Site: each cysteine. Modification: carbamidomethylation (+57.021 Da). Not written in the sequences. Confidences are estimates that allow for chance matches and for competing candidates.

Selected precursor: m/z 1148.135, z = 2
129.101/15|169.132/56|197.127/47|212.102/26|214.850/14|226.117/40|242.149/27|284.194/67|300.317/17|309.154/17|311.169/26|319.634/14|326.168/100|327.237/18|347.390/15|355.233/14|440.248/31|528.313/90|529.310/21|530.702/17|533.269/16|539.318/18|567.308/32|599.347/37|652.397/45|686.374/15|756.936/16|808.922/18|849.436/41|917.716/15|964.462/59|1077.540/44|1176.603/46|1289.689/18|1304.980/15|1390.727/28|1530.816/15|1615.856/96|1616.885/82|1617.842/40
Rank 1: LGIAPVEPQTIVIDYSAPNVAK
Est. probability: 99%
Modified residues: none; Molecular formula: C105H171N25O32; Calculated mass: 2294.2522 Da; Intensity explained: 60%; Backbone bonds with an ion: 12 of 21; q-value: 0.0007; Observed mass: 2294.255 Da
Annotated peaks: {"y5": 528.313, "y6": 599.347, "y7": 686.374, "y8": 849.436, "y9": 964.462, "y10": 1077.540, "y11": 1176.603, "y12": 1289.689, "y13": 1390.727, "y15": 1615.856, "b3": 284.194, "b4": 355.233, "y1-18": 129.101, "a4": 327.237, "GIA internal": 242.149, "PNV internal": 311.169, "PVE internal": 326.168, "PQTI internal": 440.248, "PQTIVI internal": 652.397}

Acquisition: Digestion: trypsin. The data come from Q Exactive HF-X.